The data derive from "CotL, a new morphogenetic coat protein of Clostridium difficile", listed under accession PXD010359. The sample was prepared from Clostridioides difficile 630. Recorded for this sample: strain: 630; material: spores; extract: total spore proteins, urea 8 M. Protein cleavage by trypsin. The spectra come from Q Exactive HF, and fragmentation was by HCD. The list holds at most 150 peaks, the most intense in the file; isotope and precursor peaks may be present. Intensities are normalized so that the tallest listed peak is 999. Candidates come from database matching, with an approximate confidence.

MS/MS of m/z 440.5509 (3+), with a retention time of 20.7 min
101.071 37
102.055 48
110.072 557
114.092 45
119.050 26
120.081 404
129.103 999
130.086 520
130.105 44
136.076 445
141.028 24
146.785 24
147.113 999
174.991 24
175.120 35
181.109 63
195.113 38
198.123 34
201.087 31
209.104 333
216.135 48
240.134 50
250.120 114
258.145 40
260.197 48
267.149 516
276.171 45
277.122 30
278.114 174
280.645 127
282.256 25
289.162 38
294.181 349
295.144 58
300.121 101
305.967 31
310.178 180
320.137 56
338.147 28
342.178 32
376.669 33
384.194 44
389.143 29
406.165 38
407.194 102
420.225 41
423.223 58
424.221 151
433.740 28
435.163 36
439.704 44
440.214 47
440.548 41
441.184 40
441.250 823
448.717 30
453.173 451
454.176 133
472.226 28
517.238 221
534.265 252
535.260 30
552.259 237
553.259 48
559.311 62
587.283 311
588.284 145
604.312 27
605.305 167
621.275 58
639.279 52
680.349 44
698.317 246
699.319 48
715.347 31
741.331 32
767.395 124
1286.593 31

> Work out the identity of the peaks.
y1 at 147.113, y2 at 310.178, y3 at 424.221, y4 at 587.283, y5 at 715.347, b2 at 276.171, b4 at 420.225, b5 at 534.265, b6 at 605.305, b8^2 at 448.717, y1-18 at 129.103, y1-17 at 130.086, y3-17 at 407.194, y5-17 at 698.317, b5-17 at 517.238, parent^3 at 440.548, YN-28 internal at 250.120, YN internal at 278.114, imm Q at 101.071, imm F at 120.081, imm Y at 136.076, y1-18 13C at 130.105, y4 13C at 588.284, y5-17 13C at 699.319

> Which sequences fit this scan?
* KFSGNAQYNYK: 0.99

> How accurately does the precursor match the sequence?
Against the calculated m/z of 440.5508, the error is +0.2 ppm.

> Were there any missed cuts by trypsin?
1 in total, after K1.